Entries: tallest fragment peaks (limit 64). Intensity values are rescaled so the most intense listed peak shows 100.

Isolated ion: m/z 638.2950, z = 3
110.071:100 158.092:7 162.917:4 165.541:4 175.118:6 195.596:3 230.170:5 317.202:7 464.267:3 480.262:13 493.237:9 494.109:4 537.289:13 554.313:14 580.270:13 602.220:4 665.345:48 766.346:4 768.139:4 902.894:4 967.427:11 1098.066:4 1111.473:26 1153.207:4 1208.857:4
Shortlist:
1) (+229.16)-SYGQHGSGSGWSSSSGR: secure, 99%
PTMs: a TMT 6/10/11-plex tag on the N-terminus
Chemical formula: C76[13C]4H118N25[15N]O29
Monoisotopic mass: 1911.8663 Da
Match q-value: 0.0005
From protein: Hornerin (HRNR, Q86YZ3)
Taxon: Homo sapiens
Cleavage: one end was not made by the enzyme
Ions assigned: imm. H = 110.071, y1-NH3 = 158.092, y1 = 175.118, whole tag = 230.170, b1 = 317.202, b2 = 480.262, y5 = 493.237, b3 = 537.289, y6 = 580.270, b4 = 665.345, y7 = 766.346, y10 = 967.427, y12 = 1111.473

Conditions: Sample: Homo sapiens. Conditions of this sample: material: lysate mix of HEK293, K-562, HepG2 cells and placenta; method: kinobeads pull-down, TMT labelled. Proteins were subjected to digestion with trypsin.